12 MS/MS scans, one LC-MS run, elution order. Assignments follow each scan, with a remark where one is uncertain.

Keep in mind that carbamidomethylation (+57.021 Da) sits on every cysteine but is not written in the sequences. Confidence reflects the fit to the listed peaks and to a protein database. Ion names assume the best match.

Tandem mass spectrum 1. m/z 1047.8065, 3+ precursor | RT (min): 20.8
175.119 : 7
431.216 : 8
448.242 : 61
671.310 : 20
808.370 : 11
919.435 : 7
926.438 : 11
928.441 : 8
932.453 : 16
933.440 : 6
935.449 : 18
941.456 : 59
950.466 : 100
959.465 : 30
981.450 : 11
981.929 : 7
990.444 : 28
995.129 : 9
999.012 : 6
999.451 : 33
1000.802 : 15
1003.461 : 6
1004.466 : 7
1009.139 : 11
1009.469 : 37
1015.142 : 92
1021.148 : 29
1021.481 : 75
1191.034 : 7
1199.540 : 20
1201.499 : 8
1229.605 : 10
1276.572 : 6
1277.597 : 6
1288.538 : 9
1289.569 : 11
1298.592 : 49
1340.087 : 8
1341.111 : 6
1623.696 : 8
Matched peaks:
175.12  y1 +R
1201.50  y19
1288.54  y20 +S
1623.70  y23 +PTH
1199.54  y30²⁺
1298.59  y32²⁺ +PT
808.37  b14²⁺
999.45  b18²⁺
1191.03  y30-NH3²⁺
1289.57  y32-H2O²⁺
448.24  b4-H3PO4
950.47  b18-H3PO4²⁺
990.44  b18-H2O²⁺
1015.14  p-H3PO4³⁺
Potential peptides:
#1 RAHT[+79.9663]PTPGIYMGRPTHSGGGGGGGGGGGGGGGGGGR	0.80
#2 RAHTPT[+79.9663]PGIYMGRPTHSGGGGGGGGGGGGGGGGGGR	0.10
The fragments leave the site open.

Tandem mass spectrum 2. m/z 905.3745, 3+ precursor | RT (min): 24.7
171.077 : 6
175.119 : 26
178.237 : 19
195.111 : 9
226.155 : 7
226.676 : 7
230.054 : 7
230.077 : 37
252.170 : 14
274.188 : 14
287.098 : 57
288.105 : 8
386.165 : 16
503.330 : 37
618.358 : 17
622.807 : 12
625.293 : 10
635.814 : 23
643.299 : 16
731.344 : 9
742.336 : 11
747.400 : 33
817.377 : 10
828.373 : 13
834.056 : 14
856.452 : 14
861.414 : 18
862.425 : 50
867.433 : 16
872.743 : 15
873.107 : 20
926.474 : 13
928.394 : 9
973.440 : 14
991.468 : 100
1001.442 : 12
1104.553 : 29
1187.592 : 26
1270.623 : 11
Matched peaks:
175.12  y1 +R
274.19  y2 +V
503.33  y4 +TK
252.17  y4²⁺
618.36  y5 +D
747.40  y6 +E
862.43  y7 +D
991.47  y8 +E
1104.55  y9 +I
230.08  b2 +ND
287.10  b3 +G
386.17  b4 +V
643.30  b6 +KE
1187.59  y10-H3PO4
625.29  b6-H2O
928.39  b9-H2O
Potential peptides:
#1 NDGVKESSES[+79.9663]TNTT[+79.9663]IEDEDTKVR	0.10
#2 NDGVKESS[+79.9663]ES[+79.9663]TNTTIEDEDTKVR	0.10
#3 NDGVKESS[+79.9663]ESTNTT[+79.9663]IEDEDTKVR	0.10
#4 NDGVKES[+79.9663]SES[+79.9663]TNTTIEDEDTKVR	0.10
The fragments leave the site open.

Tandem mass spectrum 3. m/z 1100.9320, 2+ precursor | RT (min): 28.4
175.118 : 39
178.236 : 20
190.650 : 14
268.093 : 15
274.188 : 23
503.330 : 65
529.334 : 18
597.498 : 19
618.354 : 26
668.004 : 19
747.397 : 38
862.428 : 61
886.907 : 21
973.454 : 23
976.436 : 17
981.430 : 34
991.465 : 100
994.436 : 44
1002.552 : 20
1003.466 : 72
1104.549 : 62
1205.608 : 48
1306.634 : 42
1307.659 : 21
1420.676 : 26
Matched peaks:
175.12  y1 +R
274.19  y2 +V
503.33  y4 +TK
618.35  y5 +D
747.40  y6 +E
862.43  y7 +D
991.47  y8 +E
1104.55  y9 +I
1205.61  y10 +T
1306.63  y11 +T
1420.68  y12 +N
973.45  y8-H2O
Potential peptides:
#1 ES[+79.9663]S[+79.9663]ESTNTTIEDEDTKVR	0.30
#2 ES[+79.9663]SES[+79.9663]TNTTIEDEDTKVR	0.25
#3 ESS[+79.9663]ES[+79.9663]TNTTIEDEDTKVR	0.25
#4 ESS[+79.9663]EST[+79.9663]NTTIEDEDTKVR	0.05
The fragments leave the site open.

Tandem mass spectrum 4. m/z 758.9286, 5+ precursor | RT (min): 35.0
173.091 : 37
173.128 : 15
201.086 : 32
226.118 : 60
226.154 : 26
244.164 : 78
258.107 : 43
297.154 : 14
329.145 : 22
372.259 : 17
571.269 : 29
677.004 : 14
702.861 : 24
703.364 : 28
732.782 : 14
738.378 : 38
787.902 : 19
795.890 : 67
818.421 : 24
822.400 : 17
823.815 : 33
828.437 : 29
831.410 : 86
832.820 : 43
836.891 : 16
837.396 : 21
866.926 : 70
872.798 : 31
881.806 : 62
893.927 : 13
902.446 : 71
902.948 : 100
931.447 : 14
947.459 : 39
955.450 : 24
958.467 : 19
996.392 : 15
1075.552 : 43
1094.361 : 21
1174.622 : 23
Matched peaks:
244.16  y2 +PK
372.26  y3 +K
818.42  y7
947.46  y8 +E
1075.55  y9 +K
1174.62  y10 +V
702.86  y12²⁺ +TE
738.38  y13²⁺ +A
795.89  y14²⁺ +D
831.41  y15²⁺ +A
866.93  y16²⁺ +A
902.45  y17²⁺ +A
677.00  y19³⁺ +PQ
201.09  b2 +AE
258.11  b3 +G
329.15  b4 +A
881.81  b16²⁺
226.15  y2-H2O
822.40  y15-H2O²⁺
893.93  y17-NH3²⁺
1094.36  b11-H3PO4
832.82  b16-H3PO4²⁺
872.80  b16-H2O²⁺
173.09  a2
226.12  int PQ
297.15  int PQA
571.27  int PKESE
703.36  y12²⁺ iso1
902.95  y17²⁺ iso1
Potential peptides:
#1 AEGAGT[+79.9663]EEEGT[+79.9663]PKESEPQAAADATEVKESTEEKPK	0.65
#2 AEGAGTEEEGT[+79.9663]PKES[+79.9663]EPQAAADATEVKESTEEKPK	0.25
#3 AEGAGT[+79.9663]EEEGTPKES[+79.9663]EPQAAADATEVKESTEEKPK	0.10
The fragments leave the site open.

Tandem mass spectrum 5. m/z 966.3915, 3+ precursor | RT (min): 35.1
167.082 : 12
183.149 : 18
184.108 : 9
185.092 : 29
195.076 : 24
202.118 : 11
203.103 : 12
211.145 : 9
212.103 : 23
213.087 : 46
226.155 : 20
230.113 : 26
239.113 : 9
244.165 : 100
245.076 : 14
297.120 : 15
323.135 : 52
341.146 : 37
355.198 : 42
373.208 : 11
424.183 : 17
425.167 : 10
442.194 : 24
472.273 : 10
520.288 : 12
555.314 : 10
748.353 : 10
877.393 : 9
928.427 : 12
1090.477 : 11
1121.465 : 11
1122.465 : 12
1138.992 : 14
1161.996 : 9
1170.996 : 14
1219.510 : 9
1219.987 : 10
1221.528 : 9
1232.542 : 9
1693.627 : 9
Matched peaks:
244.17  y2 +PK
373.21  y3 +E
472.27  y4 +V
748.35  y6 +EM[+15.9949]
877.39  y7 +E
1121.47  y9 +ED
226.16  y2-H2O
355.20  y3-H2O
555.31  y5-CH4SO
928.43  y8-CH4SO
1693.63  y14-NH3
1122.47  y19-NH3²⁺
213.09  b2-H2O
341.15  b3-H2O
442.19  b4-H3PO4
203.10  a2
183.15  int PL-CO
202.12  int TQ-CO
211.15  int PL
212.10  int TQ-H2O
230.11  int TQ
239.11  int TH
245.08  int ED
520.29  int PLATH
Potential peptides:
#1 ETQT[+79.9663]PLATHQSEEDEEDEEM[+15.9949]VEPK	0.30
#2 ETQTPLATHQS[+79.9663]EEDEEDEEM[+15.9949]VEPK	0.25
#3 ET[+79.9663]QTPLATHQSEEDEEDEEM[+15.9949]VEPK	0.15
#4 ETQTPLAT[+79.9663]HQSEEDEEDEEM[+15.9949]VEPK	0.15
The fragments leave the site open.

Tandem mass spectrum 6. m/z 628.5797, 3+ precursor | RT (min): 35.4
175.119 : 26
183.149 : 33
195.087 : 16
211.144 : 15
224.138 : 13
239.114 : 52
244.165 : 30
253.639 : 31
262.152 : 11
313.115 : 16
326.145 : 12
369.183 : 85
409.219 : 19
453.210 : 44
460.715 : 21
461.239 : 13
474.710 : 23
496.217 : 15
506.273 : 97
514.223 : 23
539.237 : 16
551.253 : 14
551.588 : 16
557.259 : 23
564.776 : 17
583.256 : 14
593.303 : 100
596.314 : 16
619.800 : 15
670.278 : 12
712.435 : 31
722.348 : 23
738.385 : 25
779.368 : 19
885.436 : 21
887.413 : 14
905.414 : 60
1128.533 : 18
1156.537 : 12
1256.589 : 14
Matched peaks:
175.12  y1 +R
262.15  y2 +S
409.22  y3 +F
506.27  y4 +P
253.64  y4²⁺
593.30  y5 +S
722.35  y6 +E
779.37  y7 +G
239.11  b2 +TH
326.15  b3 +S
514.22  b5 +TS
905.41  y9-H3PO4
453.21  y9-H3PO4²⁺
496.22  b5-H2O
670.28  b7-H3PO4
Potential peptides:
#1 THSTSS[+79.9663]SIGS[+79.9663]GESPFSR	0.55
#2 THSTSSS[+79.9663]IGS[+79.9663]GESPFSR	0.25
#3 THSTS[+79.9663]SSIGS[+79.9663]GESPFSR	0.10
#4 THST[+79.9663]SSSIGS[+79.9663]GESPFSR	0.05
The fragments leave the site open.

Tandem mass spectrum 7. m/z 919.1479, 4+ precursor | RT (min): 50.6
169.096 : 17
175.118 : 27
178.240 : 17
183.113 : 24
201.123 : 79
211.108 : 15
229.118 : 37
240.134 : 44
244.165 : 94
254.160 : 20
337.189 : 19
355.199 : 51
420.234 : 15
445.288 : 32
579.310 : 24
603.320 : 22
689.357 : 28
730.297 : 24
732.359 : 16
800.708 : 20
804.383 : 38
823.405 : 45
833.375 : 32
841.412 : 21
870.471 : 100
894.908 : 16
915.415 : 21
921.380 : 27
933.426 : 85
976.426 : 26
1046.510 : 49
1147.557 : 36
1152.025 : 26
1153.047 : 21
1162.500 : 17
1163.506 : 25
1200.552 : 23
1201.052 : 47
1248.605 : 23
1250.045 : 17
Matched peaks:
244.17  y2 +PK
603.32  y5 +MVE
732.36  y6 +E
976.43  y8 +DE
229.12  b2 +EV
355.20  y3-H2O
1162.50  y20-H2O²⁺
211.11  b2-H2O
201.12  a2
Potential peptides:
#1 EVVSYSKETQT[+79.9663]PLATHQSEEDEEDEEMVEPK	0.10
#2 EVVSYSKETQTPLATHQS[+79.9663]EEDEEDEEMVEPK	0.10
#3 EVVSY[+79.9663]SKETQTPLATHQSEEDEEDEEMVEPK	0.10
#4 EVVS[+79.9663]YSKETQTPLATHQSEEDEEDEEMVEPK	0.10
The fragments leave the site open.

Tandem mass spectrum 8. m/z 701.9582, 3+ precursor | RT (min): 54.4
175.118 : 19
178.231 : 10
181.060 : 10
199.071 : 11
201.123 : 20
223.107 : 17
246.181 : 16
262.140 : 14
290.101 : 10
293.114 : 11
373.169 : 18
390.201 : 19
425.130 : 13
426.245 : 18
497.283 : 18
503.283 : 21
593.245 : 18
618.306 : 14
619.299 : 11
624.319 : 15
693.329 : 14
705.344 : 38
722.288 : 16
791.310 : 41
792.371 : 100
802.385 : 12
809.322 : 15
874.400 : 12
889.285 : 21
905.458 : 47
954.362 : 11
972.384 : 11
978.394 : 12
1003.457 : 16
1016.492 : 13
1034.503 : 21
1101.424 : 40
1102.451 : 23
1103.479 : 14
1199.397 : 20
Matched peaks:
262.14  y2 +DK
390.20  y3 +Q
503.28  y4 +L
618.31  y5 +D
705.34  y6 +S
792.37  y7 +S
905.46  y8 +L
1034.50  y9 +E
1199.40  b9
373.17  y3-NH3
1016.49  y9-H2O
426.25  b4-H3PO4
593.25  b5-H3PO4
722.29  b6-H3PO4
809.32  b7-H3PO4
889.29  b7-H2O
972.38  b8-H3PO4
1101.42  b9-H3PO4
201.12  int SL
290.10  int SSD
293.11  int YE
Potential peptides:
#1 S[+79.9663]RSLS[+79.9663]ESYELSSDLQDK	0.60
#2 SRS[+79.9663]LS[+79.9663]ESYELSSDLQDK	0.35
The fragments leave the site open.

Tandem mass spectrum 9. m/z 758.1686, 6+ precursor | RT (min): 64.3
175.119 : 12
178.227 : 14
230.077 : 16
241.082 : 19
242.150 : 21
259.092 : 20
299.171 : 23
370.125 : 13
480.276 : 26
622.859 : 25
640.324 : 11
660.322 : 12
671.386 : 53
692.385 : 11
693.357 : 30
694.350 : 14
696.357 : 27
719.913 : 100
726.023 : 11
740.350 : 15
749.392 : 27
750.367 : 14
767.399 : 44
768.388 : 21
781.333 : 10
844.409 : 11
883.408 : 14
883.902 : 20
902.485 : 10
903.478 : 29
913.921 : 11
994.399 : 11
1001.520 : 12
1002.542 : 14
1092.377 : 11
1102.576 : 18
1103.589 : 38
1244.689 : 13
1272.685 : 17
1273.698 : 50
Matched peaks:
622.86  y11²⁺
671.39  y12²⁺ +P
719.91  y13²⁺ +P
480.28  y13³⁺
696.36  b7
767.40  b8 +A
Potential peptides:
#1 TASEPPLAPPVS[+79.9663]EEEDEEEEEEEDDNEPPPVIAPRPEHTK	0.60

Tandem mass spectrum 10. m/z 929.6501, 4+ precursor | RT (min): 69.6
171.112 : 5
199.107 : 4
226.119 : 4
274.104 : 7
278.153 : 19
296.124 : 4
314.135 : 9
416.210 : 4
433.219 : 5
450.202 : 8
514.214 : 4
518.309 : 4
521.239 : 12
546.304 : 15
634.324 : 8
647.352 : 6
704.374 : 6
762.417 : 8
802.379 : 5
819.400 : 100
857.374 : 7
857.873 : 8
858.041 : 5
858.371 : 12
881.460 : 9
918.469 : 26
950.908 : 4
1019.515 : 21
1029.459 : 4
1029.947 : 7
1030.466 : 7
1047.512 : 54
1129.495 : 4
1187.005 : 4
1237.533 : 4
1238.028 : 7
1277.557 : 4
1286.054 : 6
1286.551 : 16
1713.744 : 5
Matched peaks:
278.15  y2 +MK
450.20  y4 +GD
521.24  y5 +A
634.32  y6 +L
762.42  y7 +K
433.22  b3 +REF
546.30  b4 +I
647.35  b5 +T
704.37  b6 +G
819.40  b7 +D
918.47  b8 +V
1047.51  b9 +E
1713.74  y15-H3PO4
857.37  y15-H3PO4²⁺
1129.50  y20-H3PO4²⁺
1187.01  y21-H3PO4²⁺
1237.53  y22-H3PO4²⁺
1286.05  y23-H3PO4²⁺
802.38  b7-NH3
518.31  a4
1019.52  a9
171.11  int PT-CO
199.11  int PT
274.10  int TGD
296.12  int PTD-H2O
314.14  int PTD
514.21  int PTDAE
857.87  y15-H3PO4²⁺ iso1
858.37  y15-H3PO4²⁺ iso2
1238.03  y22-H3PO4²⁺ iso1
1286.55  y23-H3PO4²⁺ iso1
Potential peptides:
#1 REFITGDVEPTDAESAWHS[+79.9663]ENEEEDKLAGDMK	0.95

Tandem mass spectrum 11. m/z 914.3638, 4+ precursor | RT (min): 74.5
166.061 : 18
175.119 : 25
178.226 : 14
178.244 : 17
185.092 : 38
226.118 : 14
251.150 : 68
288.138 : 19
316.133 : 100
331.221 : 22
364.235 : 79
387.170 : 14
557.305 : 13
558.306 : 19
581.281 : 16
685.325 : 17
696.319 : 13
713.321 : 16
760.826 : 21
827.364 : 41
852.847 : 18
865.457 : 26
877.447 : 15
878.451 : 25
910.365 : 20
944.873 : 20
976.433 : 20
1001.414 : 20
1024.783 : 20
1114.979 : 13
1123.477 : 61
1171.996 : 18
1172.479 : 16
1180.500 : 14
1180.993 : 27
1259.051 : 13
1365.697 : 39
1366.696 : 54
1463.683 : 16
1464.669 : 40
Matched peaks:
175.12  y1 +R
331.22  y2 +R
226.12  y5³⁺ +TED
581.28  y10²⁺
760.83  y13²⁺ +EDD
185.09  b2 +[+42.0106]-AA
316.13  b3 +M
387.17  b4 +A
852.85  y15-H3PO4²⁺
910.37  y16-H3PO4²⁺
1172.48  y20-H3PO4²⁺
288.14  a3
Potential peptides:
#1 [+42.0106]-AAMAPGGGGSGSGVNPFLS[+79.9663]DS[+79.9663]DEDDDEVAATEDRR	0.65
#2 [+42.0106]-AAMAPGGGGS[+79.9663]GSGVNPFLSDS[+79.9663]DEDDDEVAATEDRR	0.10
#3 [+42.0106]-AAMAPGGGGSGS[+79.9663]GVNPFLSDS[+79.9663]DEDDDEVAATEDRR	0.10
The fragments leave the site open.

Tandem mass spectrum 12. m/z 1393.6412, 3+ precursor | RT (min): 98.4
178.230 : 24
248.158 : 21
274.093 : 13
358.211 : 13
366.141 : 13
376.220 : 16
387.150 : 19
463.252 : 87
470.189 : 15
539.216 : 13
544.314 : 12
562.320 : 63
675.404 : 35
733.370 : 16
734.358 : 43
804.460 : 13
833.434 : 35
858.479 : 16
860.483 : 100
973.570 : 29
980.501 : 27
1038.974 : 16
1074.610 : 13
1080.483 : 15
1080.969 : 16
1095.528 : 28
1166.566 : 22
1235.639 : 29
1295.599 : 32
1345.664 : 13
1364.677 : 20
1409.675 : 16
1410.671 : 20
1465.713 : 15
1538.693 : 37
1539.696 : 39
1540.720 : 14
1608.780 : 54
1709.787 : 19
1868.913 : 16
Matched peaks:
248.16  y2 +TK
376.22  y3 +Q
463.25  y4 +S
562.32  y5 +V
675.40  y6 +I
860.48  y8 +GQ
973.57  y9 +L
1074.61  y10 +T
1608.78  y15
1868.91  y17 +FL
358.21  y3-H2O
544.31  y5-H2O
1345.66  y12-H2O
733.37  b6-H2O
734.36  b6-NH3
833.43  b7-NH3
980.50  b8-NH3
1095.53  b9-NH3
1166.57  b10-NH3
1295.60  b11-NH3
1538.69  b14-NH3
387.15  int PSSD
1539.70  b14-NH3 iso1
Potential peptides:
#1 QPLQFHVFDAEDGATS[+79.9663]PSSDTFLGSTECTLGQIVSQTK	0.55
#2 QPLQFHVFDAEDGATSPS[+79.9663]SDTFLGSTECTLGQIVSQTK	0.10
#3 QPLQFHVFDAEDGATSPSS[+79.9663]DTFLGSTECTLGQIVSQTK	0.10
#4 QPLQFHVFDAEDGAT[+79.9663]SPSSDTFLGSTECTLGQIVSQTK	0.05
The fragments leave the site open.

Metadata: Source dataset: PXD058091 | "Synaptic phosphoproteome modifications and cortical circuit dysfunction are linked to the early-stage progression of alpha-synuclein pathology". The sample derives from Mus musculus. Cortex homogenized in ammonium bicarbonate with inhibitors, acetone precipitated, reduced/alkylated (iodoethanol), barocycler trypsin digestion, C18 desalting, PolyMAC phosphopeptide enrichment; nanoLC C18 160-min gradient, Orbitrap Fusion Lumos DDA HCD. Conditions of this sample: strain: C57; material: sensorimotor cortex homogenate; treatment: alpha-synuclein preformed fibrils; time: 3 months post-injection; extract: phosphopeptide enrichment (PolyMAC). Proteolysis: trypsin. Spectra from Orbitrap Fusion Lumos, fragmentation method HCD.